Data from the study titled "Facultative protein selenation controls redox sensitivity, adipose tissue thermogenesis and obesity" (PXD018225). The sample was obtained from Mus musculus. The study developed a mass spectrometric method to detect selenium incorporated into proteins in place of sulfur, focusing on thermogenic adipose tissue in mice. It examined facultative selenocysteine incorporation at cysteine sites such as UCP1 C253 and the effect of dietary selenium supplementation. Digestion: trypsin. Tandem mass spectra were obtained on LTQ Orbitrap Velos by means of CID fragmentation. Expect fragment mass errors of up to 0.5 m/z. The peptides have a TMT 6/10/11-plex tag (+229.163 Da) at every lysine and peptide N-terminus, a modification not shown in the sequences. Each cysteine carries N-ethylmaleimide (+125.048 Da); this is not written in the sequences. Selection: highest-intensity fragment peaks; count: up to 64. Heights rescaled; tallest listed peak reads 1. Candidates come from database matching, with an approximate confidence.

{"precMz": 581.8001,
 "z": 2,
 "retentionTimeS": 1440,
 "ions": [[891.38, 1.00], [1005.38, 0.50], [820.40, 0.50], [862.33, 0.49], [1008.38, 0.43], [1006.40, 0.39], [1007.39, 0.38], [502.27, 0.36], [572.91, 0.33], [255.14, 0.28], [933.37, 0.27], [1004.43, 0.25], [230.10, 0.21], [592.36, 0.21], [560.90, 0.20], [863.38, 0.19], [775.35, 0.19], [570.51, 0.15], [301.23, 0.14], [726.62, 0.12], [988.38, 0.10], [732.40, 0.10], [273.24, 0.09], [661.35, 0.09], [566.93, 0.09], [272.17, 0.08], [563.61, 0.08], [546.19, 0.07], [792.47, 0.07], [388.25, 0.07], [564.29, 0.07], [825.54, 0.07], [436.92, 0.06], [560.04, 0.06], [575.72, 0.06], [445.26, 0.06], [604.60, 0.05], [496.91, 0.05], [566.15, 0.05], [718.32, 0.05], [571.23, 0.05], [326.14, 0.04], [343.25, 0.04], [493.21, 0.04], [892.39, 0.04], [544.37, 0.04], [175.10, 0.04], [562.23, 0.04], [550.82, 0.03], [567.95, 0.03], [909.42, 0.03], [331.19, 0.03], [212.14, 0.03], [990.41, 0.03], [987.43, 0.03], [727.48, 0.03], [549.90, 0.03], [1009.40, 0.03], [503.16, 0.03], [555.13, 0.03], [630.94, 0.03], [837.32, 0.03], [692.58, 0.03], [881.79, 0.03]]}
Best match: ASGFCAPR
Assignment confidence: near certain, 99%
Modifications: only the fixed ones; Molecular formula: C48[13C]4H80N13[15N]O14S; Theoretical neutral mass: 1161.5804 Da; Error: +4.5 ppm; Bond coverage: 7 of 7; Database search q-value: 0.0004; Observed mass: 1161.586 Da; Order taken from the database: none
Annotated peaks: 175.10 -> y1, 255.14 -> y2-17, 272.17 -> y2, 273.24 -> a1, 301.23 -> b1, 326.14 -> y3-17, 343.25 -> y3, 388.25 -> b2, 445.26 -> b3, 564.29 -> a4, 571.23 -> y4, 572.91 -> p-18(2+), 592.36 -> b4, 718.32 -> y5, 775.35 -> y6, 820.40 -> b5, 862.33 -> y7, 863.38 -> y7 iso1, 891.38 -> b6, 892.39 -> b6 iso1, 988.38 -> b7